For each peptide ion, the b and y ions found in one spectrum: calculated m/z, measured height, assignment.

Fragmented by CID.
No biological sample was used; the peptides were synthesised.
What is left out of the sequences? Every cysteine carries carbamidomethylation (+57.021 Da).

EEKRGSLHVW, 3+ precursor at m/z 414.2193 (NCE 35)
- 205.097 (43.8) = y1,
- 221.116 (0.4) = y3^2,
- 259.092 (0.6) = b2,
- 272.148 (0.2) = b4^2,
- 277.658 (0.1) = y4^2,
- 300.659 (0.3) = b5^2,
- 304.166 (25.9) = y2,
- 321.174 (1.4) = y5^2,
- 344.175 (0.2) = b6^2,
- 349.685 (0.4) = y6^2,
- 387.187 (3.2) = b3,
- 400.717 (0.4) = b7^2,
- 427.735 (5.9) = y7^2,
- 441.224 (0.6) = y3,
- 469.246 (16.6) = b8^2,
- 491.783 (9.0) = y8^2,
- 518.780 (100.0) = b9^2,
- 543.289 (0.2) = b4,
- 554.309 (0.9) = y4,
- 556.304 (0.9) = y9^2,
- 600.310 (0.5) = b5,
- 641.341 (0.6) = y5,
- 687.342 (0.1) = b6,
- 698.362 (0.7) = y6,
- 800.426 (0.1) = b7,
- 854.463 (0.1) = y7,
- 937.485 (0.1) = b8

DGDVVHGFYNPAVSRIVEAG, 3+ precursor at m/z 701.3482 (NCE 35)
- 276.119 (5.0) = y3,
- 288.083 (0.1) = b3,
- 312.143 (0.1) = b6^2,
- 322.690 (0.1) = y6^2,
- 366.206 (0.1) = y7^2,
- 375.187 (2.1) = y4,
- 387.151 (0.1) = b4,
- 414.188 (0.2) = b8^2,
- 415.740 (0.6) = y8^2,
- 451.259 (0.1) = y9^2,
- 486.219 (0.1) = b5,
- 488.271 (0.9) = y5,
- 499.785 (3.8) = y10^2,
- 552.741 (1.6) = b10^2,
- 556.807 (0.8) = y11^2,
- 601.267 (2.2) = b11^2,
- 623.278 (0.5) = b6,
- 636.786 (13.6) = b12^2,
- 644.373 (2.5) = y6,
- 680.300 (0.9) = b7,
- 686.320 (5.3) = b13^2,
- 729.836 (2.0) = b14^2,
- 731.405 (6.9) = y7,
- 740.383 (0.1) = y14^2,
- 807.887 (6.8) = b15^2,
- 808.913 (2.2) = y15^2,
- 827.368 (0.9) = b8,
- 830.473 (7.6) = y8,
- 858.447 (0.5) = y16^2,
- 864.429 (27.2) = b16^2,
- 901.510 (1.0) = y9,
- 907.981 (0.5) = y17^2,
- 913.963 (100.0) = b17^2,
- 978.484 (82.2) = b18^2,
- 990.432 (0.9) = b9,
- 998.563 (1.0) = y10,
- 1014.003 (0.5) = b19^2,
- 1104.474 (3.0) = b10,
- 1112.606 (0.1) = y11,
- 1201.527 (0.1) = b11,
- 1272.564 (0.6) = b12,
- 1275.669 (0.1) = y12,
- 1371.633 (0.1) = b13

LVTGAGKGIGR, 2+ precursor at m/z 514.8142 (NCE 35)
- 175.119 (1.7) = y1,
- 213.160 (5.9) = b2,
- 232.140 (2.5) = y2,
- 265.674 (0.3) = y5^2,
- 294.185 (1.3) = y6^2,
- 314.195 (2.1) = b7^2,
- 314.207 (2.1) = b3,
- 329.703 (3.6) = y7^2,
- 345.224 (1.5) = y3,
- 358.214 (10.5) = y8^2,
- 371.229 (0.8) = b4,
- 402.246 (18.2) = y4,
- 408.738 (100.0) = y9^2,
- 442.266 (2.8) = b5,
- 458.272 (14.7) = y10^2,
- 499.287 (1.4) = b6,
- 530.341 (4.6) = y5,
- 587.362 (19.2) = y6,
- 627.382 (1.7) = b7,
- 658.399 (6.3) = y7,
- 684.404 (0.9) = b8,
- 715.421 (13.4) = y8,
- 797.488 (1.6) = b9,
- 816.469 (33.6) = y9,
- 854.509 (0.6) = b10,
- 915.537 (0.4) = y10

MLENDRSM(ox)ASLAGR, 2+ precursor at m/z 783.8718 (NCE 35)
- 232.140 (1.6) = y2,
- 245.132 (3.0) = b2,
- 303.178 (4.8) = y3,
- 361.187 (1.5) = y7^2,
- 374.174 (3.6) = b3,
- 404.703 (0.5) = y8^2,
- 416.262 (7.8) = y4,
- 482.753 (100.0) = y9^2,
- 488.217 (2.1) = b4,
- 497.210 (3.2) = b8^2,
- 503.294 (10.4) = y5,
- 540.267 (10.8) = y10^2,
- 574.331 (13.2) = y6,
- 576.245 (2.6) = b10^2,
- 597.288 (56.1) = y11^2,
- 603.244 (9.0) = b5,
- 632.787 (3.8) = b11^2,
- 661.810 (5.3) = y12^2,
- 668.305 (4.3) = b12^2,
- 696.816 (4.3) = b13^2,
- 718.352 (5.3) = y13^2,
- 721.366 (10.4) = y7,
- 759.345 (20.8) = b6,
- 808.398 (13.0) = y8,
- 846.377 (4.4) = b7,
- 964.499 (3.3) = y9,
- 993.413 (3.7) = b8,
- 1064.450 (4.6) = b9,
- 1079.526 (0.1) = y10,
- 1151.482 (4.0) = b10,
- 1193.569 (0.2) = y11,
- 1264.566 (8.2) = b11,
- 1322.612 (0.8) = y12,
- 1335.603 (6.0) = b12,
- 1392.625 (8.4) = b13,
- 1435.696 (0.3) = y13

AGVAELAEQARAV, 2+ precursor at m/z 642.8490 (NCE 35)
- 189.123 (1.2) = y2,
- 228.134 (2.0) = b3,
- 299.171 (2.4) = b4,
- 337.185 (0.1) = y6^2,
- 345.224 (14.1) = y3,
- 416.262 (14.7) = y4,
- 428.214 (4.1) = b5,
- 429.246 (0.9) = y8^2,
- 493.767 (0.3) = y9^2,
- 529.285 (1.7) = y10^2,
- 541.298 (10.7) = b6,
- 544.320 (9.8) = y5,
- 548.791 (100.0) = b11^2,
- 578.820 (0.5) = y11^2,
- 584.309 (75.4) = b12^2,
- 607.330 (0.2) = y12^2,
- 612.335 (11.3) = b7,
- 673.363 (16.6) = y6,
- 741.378 (7.1) = b8,
- 744.400 (20.0) = y7,
- 857.484 (10.1) = y8,
- 869.436 (13.7) = b9,
- 940.473 (16.6) = b10,
- 986.527 (5.4) = y9,
- 1057.564 (2.5) = y10,
- 1096.575 (11.9) = b11,
- 1156.632 (0.1) = y11,
- 1167.612 (2.0) = b12

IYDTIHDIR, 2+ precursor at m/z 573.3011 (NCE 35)
- 175.119 (3.8) = y1,
- 270.648 (1.6) = y4^2,
- 277.155 (6.3) = b2,
- 288.203 (90.7) = y2,
- 327.190 (0.5) = y5^2,
- 372.190 (0.1) = b6^2,
- 377.714 (4.2) = y6^2,
- 392.182 (6.9) = b3,
- 403.230 (10.5) = y3,
- 435.227 (27.5) = y7^2,
- 486.245 (0.2) = b8^2,
- 493.229 (8.9) = b4,
- 516.759 (24.3) = y8^2,
- 540.289 (37.6) = y4,
- 606.313 (5.3) = b5,
- 653.373 (10.6) = y5,
- 743.372 (8.1) = b6,
- 754.421 (16.0) = y6,
- 858.399 (100.0) = b7,
- 869.448 (43.0) = y7,
- 971.483 (4.6) = b8,
- 1032.511 (3.5) = y8

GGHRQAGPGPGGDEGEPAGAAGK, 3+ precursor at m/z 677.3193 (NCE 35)
- 204.134 (2.5) = y2,
- 252.109 (2.6) = b3,
- 275.171 (7.4) = y3,
- 286.164 (1.6) = y7^2,
- 304.157 (0.6) = b6^2,
- 332.667 (3.2) = b7^2,
- 346.208 (2.6) = y4,
- 381.194 (5.4) = b8^2,
- 403.230 (7.1) = y5,
- 408.210 (7.7) = b4,
- 409.704 (16.4) = b9^2,
- 458.231 (10.0) = b10^2,
- 474.267 (2.7) = y6,
- 486.742 (14.8) = b11^2,
- 501.230 (3.2) = y11^2,
- 515.252 (23.7) = b12^2,
- 529.741 (0.2) = y12^2,
- 536.269 (8.8) = b5,
- 571.320 (77.5) = y7,
- 572.766 (67.7) = b13^2,
- 606.778 (45.5) = y14^2,
- 607.306 (85.9) = b6,
- 635.289 (4.9) = y15^2,
- 637.287 (56.8) = b14^2,
- 664.327 (47.9) = b7,
- 665.798 (41.9) = b15^2,
- 683.815 (12.9) = y16^2,
- 700.362 (5.3) = y8,
- 712.326 (61.5) = y17^2,
- 730.319 (100.0) = b16^2,
- 747.845 (8.3) = y18^2,
- 757.384 (43.4) = y9,
- 761.380 (2.7) = b8,
- 778.845 (3.3) = b17^2,
- 811.874 (5.3) = y19^2,
- 814.364 (8.9) = b18^2,
- 818.402 (45.0) = b9,
- 842.875 (4.8) = b19^2,
- 878.393 (25.4) = b20^2,
- 886.427 (34.0) = y10,
- 889.924 (34.7) = y20^2,
- 913.912 (26.1) = b21^2,
- 915.454 (9.6) = b10,
- 942.423 (16.0) = b22^2,
- 972.476 (1.7) = b11,
- 1001.453 (13.7) = y11,
- 1029.497 (1.2) = b12,
- 1058.475 (18.7) = y12,
- 1115.496 (8.8) = y13,
- 1144.524 (2.0) = b13,
- 1212.549 (14.1) = y14,
- 1269.571 (4.9) = y15,
- 1273.567 (0.3) = b14,
- 1330.588 (0.1) = b15,
- 1366.623 (0.6) = y16,
- 1423.645 (0.2) = y17,
- 1459.631 (1.3) = b16

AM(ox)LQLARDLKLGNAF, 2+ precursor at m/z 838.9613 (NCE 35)
- 237.123 (0.9) = y2,
- 332.164 (8.0) = b3,
- 351.166 (5.8) = y3,
- 408.188 (4.3) = y4,
- 439.243 (5.2) = y8^2,
- 458.239 (6.0) = b8^2,
- 460.222 (7.4) = b4,
- 517.293 (1.7) = y9^2,
- 521.272 (29.1) = y5,
- 573.307 (19.6) = b5,
- 578.829 (9.0) = b10^2,
- 609.354 (7.3) = y11^2,
- 635.371 (90.1) = b11^2,
- 644.344 (12.2) = b6,
- 649.367 (37.6) = y6,
- 663.882 (31.3) = b12^2,
- 673.383 (77.9) = y12^2,
- 720.903 (52.0) = b13^2,
- 729.925 (26.5) = y13^2,
- 756.422 (81.3) = b14^2,
- 762.451 (100.0) = y7,
- 800.445 (22.1) = b7,
- 803.443 (17.8) = y14^2,
- 877.478 (7.3) = y8,
- 915.472 (95.4) = b8,
- 1028.556 (91.3) = b9,
- 1033.579 (17.7) = y9,
- 1104.616 (22.6) = y10,
- 1156.651 (91.1) = b10,
- 1217.700 (12.9) = y11,
- 1269.735 (26.1) = b11,
- 1326.756 (5.1) = b12,
- 1345.759 (2.6) = y12,
- 1458.843 (3.3) = y13,
- 1511.836 (0.3) = b14